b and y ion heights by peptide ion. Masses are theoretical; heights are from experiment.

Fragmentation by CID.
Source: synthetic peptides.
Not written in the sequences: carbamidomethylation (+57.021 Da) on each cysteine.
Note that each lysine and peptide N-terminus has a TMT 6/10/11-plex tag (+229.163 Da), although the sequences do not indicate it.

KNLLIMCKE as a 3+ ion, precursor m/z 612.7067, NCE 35
294.22, 71 (b1^2)
333.18, 24 (y3^2)
351.24, 235 (b2^2)
398.70, 24 (y4^2)
407.78, 635 (b3^2)
455.24, 35 (y5^2)
464.32, 999 (b4^2)
505.32, 200 (y2)
520.87, 694 (b5^2)
586.39, 294 (b6^2)
587.43, 200 (b1)
665.35, 411 (y3)
666.40, 212 (b7^2)
701.47, 24 (b2)
796.39, 729 (y4)
814.56, 35 (b3)
845.03, 24 (b8^2)
909.47, 423 (y5)
927.64, 94 (b4)
1022.56, 141 (y6)
1040.72, 71 (b5)
1135.64, 24 (y7)
1171.76, 35 (b6)
1249.68, 35 (y8)

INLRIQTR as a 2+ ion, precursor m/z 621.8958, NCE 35
343.25, 428 (b1)
404.23, 143 (y3)
450.77, 143 (y7^2)
457.30, 428 (b2)
484.32, 428 (b6^2)
517.31, 571 (y4)
534.84, 999 (b7^2)
570.38, 714 (b3)
726.48, 285 (b4)
900.54, 285 (y7)
967.62, 285 (b6)
1068.67, 714 (b7)

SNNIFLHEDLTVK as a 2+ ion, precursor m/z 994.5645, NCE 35
317.20, 38 (b1)
376.28, 794 (y1)
475.34, 295 (y2)
528.30, 90 (b7^2)
535.81, 295 (y7^2)
545.29, 282 (b3)
576.39, 256 (y3)
592.35, 51 (y8^2)
592.82, 128 (b8^2)
650.33, 384 (b9^2)
658.37, 410 (b4)
665.88, 90 (y9^2)
689.48, 999 (y4)
706.87, 64 (b10^2)
722.42, 38 (y10^2)
757.40, 230 (b11^2)
779.45, 90 (y11^2)
804.50, 448 (y5)
805.44, 833 (b5)
806.93, 781 (b12^2)
836.47, 423 (y12^2)
918.52, 884 (b6)
933.55, 295 (y6)
1055.58, 192 (b7)
1070.60, 628 (y7)
1183.69, 410 (y8)
1184.63, 90 (b8)
1299.65, 717 (b9)
1330.76, 359 (y9)
1412.74, 410 (b10)
1612.85, 230 (b12)
1671.93, 307 (y12)

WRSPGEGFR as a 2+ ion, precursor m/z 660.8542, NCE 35
322.19, 19 (y2)
331.67, 37 (y6^2)
375.18, 37 (y7^2)
379.21, 925 (y3)
407.23, 37 (b5^2)
416.25, 185 (b1)
453.23, 19 (y8^2)
471.75, 185 (b6^2)
500.26, 92 (b7^2)
508.25, 55 (y4)
565.27, 92 (y5)
572.35, 370 (b2)
573.80, 444 (b8^2)
749.36, 481 (y7)
756.44, 37 (b4)
813.46, 111 (b5)
905.46, 55 (y8)
942.50, 999 (b6)
999.52, 55 (b7)
1146.59, 426 (b8)

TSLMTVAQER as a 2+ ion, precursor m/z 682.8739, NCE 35
304.16, 67 (y2)
331.22, 244 (b1)
417.71, 22 (y7^2)
418.25, 300 (b2)
432.22, 111 (y3)
503.26, 411 (y4)
531.33, 411 (b3)
602.33, 178 (y5)
662.37, 999 (b4)
703.37, 333 (y6)
763.42, 599 (b5)
834.41, 599 (y7)
862.49, 577 (b6)
933.53, 511 (b7)
947.50, 266 (y8)
1034.53, 599 (y9)
1061.59, 255 (b8)
1190.63, 400 (b9)

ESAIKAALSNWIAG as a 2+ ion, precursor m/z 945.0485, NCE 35
359.21, 20 (b1)
446.24, 20 (b2)
517.28, 20 (b3)
565.35, 80 (b7^2)
621.89, 130 (b8^2)
630.37, 30 (b4)
665.41, 90 (b9^2)
722.43, 480 (b10^2)
815.47, 909 (b11^2)
831.44, 10 (y8)
872.01, 999 (b12^2)
902.47, 20 (y9)
907.53, 450 (b13^2)
987.62, 50 (b5)
1058.66, 40 (b6)
1129.70, 60 (b7)
1242.78, 60 (b8)
1259.73, 30 (y10)
1329.81, 20 (b9)
1443.85, 20 (y12)
1530.88, 20 (y13)

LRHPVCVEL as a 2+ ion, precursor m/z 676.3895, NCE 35
343.25, 30 (b1)
360.21, 10 (y3)
367.24, 20 (b4^2)
416.77, 190 (b5^2)
496.79, 450 (b6^2)
499.36, 130 (b2)
520.24, 30 (y4)
546.32, 509 (b7^2)
610.84, 999 (b8^2)
619.31, 609 (y5)
636.41, 160 (b3)
716.36, 80 (y6)
832.54, 120 (b5)
853.42, 40 (y7)
992.57, 20 (b6)
1009.52, 60 (y8)
1091.63, 30 (b7)